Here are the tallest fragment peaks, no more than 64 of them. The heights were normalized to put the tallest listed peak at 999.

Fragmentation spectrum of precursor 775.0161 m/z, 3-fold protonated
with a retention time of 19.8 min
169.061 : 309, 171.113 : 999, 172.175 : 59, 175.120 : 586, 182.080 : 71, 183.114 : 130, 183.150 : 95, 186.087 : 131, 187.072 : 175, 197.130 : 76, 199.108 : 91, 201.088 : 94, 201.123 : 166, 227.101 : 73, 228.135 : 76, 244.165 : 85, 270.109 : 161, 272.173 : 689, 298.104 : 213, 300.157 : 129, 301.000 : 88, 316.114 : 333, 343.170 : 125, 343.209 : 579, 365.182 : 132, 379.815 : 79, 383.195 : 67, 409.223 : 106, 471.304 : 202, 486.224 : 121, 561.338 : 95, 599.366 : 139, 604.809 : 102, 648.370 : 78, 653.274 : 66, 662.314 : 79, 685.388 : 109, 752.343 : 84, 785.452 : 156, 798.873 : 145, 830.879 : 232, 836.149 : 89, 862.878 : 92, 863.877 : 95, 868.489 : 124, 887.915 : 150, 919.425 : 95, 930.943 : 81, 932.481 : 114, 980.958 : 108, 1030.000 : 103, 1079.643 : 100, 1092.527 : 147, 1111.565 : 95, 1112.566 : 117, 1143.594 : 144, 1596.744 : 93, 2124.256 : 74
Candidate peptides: {"AVEGEISADM[Oxidation]ENEM[Oxidation]WQKAPR": "99%"}
Modifications: oxidation on M10 and oxidation on M14 | Molecular formula: C96H151N27O36S2 | Error: +0.4 ppm | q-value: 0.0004 | Residues whose order the peaks leave open: A1-V2, G4-E5, S7-E13
Labelled peaks: y1 (175.120) | y2 (272.173) | y3 (343.209) | y4 (471.304) | y5 (599.366) | y6 (785.452) | y7 (932.481) | y14(2+) (862.878) | y15(2+) (919.425) | b2 (171.113) | b3 (300.157) | b5 (486.224) | y9-64 (1111.565) | y14-64(2+) (830.879) | int(EG-18) (169.061) | int(IS-18) (183.114) | int(EG) (187.072) | int(IS) (201.123) | int(EGE-18) (298.104) | int(EGE) (316.114) | y9-64 M+1 (1112.566)

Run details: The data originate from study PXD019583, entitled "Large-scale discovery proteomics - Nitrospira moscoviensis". The analysed material came from Nitrospira moscoviensis. Sample conditions: strain: M-1; genome: NZ_CP011801.1; material: cells; medium: NOB mineral salts medium with nitrite; setting: membrane bioreactor, steady state; extract: membrane protein fraction (DDM solubilised). The protein sample was treated with trypsin for digestion. The mass spectrometer was Q Exactive.